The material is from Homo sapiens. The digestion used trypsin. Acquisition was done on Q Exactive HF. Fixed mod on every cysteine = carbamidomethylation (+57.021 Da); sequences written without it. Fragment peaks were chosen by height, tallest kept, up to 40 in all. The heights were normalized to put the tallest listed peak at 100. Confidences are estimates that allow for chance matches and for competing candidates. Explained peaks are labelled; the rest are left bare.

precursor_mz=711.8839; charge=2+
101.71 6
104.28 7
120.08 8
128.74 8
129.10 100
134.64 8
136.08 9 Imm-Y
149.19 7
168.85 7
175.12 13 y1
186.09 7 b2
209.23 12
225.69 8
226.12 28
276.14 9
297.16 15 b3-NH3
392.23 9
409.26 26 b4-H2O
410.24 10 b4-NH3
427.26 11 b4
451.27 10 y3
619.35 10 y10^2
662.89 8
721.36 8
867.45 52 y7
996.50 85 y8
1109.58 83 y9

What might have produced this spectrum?
* ANKLESTVEIYR (0.99)

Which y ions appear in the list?
y1, y3, y7, y8, y9 and y10.

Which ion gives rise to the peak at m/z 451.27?
Ion: y3. m/z: 451.27. Corresponds to the last 3 residues (IYR), charge 1+.

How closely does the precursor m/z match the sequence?
The theoretical m/z is 711.8830, which gives an error of +1.3 ppm.

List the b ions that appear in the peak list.
b2 and b4.